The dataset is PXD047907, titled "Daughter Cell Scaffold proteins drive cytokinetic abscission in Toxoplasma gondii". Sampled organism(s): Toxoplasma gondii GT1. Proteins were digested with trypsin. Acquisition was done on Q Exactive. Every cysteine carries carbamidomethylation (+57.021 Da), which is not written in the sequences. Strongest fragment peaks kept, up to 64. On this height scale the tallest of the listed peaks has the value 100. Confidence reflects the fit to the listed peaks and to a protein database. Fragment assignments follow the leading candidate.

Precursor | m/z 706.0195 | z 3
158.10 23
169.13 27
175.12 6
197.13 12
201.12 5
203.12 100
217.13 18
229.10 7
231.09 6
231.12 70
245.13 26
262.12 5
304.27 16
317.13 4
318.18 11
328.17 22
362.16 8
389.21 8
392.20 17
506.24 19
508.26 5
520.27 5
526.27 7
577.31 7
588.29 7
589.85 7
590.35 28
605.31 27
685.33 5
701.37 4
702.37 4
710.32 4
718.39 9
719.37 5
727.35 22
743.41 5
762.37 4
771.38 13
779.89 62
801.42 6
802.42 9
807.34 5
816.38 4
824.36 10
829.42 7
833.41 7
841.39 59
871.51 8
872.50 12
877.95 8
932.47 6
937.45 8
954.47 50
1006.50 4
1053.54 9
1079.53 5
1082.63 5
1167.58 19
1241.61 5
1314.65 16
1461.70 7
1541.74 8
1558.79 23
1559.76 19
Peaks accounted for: y3+ (318.18), y4+ (389.21), y5+ (526.27), y8+ (727.35), y9+ (841.39), y10+ (954.47), y11+ (1053.54), y12+ (1167.58), y13+ (1314.65), y14+ (1461.70), y15+ (1558.79), y15++ (779.89), y16++ (829.42), y17++ (877.95), b2+ (231.12), b3+ (362.16), y8-NH3+ (710.32), y9-NH3+ (824.36), y10-NH3+ (937.45), y15-NH3+ (1541.74), y15-NH3++ (771.38), a2+ (203.12), internal PV-CO (169.13), internal PV (197.13), internal PF-CO (217.13), internal MP (229.10), internal PF (245.13), internal FN (262.12), internal VMP (328.17), internal PFF (392.20), internal PFFN (506.24), internal PFFNV (605.31), internal PFFNVI (718.39)
Interpretation: MVMPVPFFNVINGGSHAGNK
How sure: 0.99
Modified residues: none | Molecular formula: C95H146N26O25S2 | Monoisotopic mass: 2115.0394 Da | Error: -1.3 ppm | Share of listed intensity explained: 75% | Measured neutral mass: 2115.037 Da | Order not fixed by the main ion series: M1-V2, G13-S15, G18-K20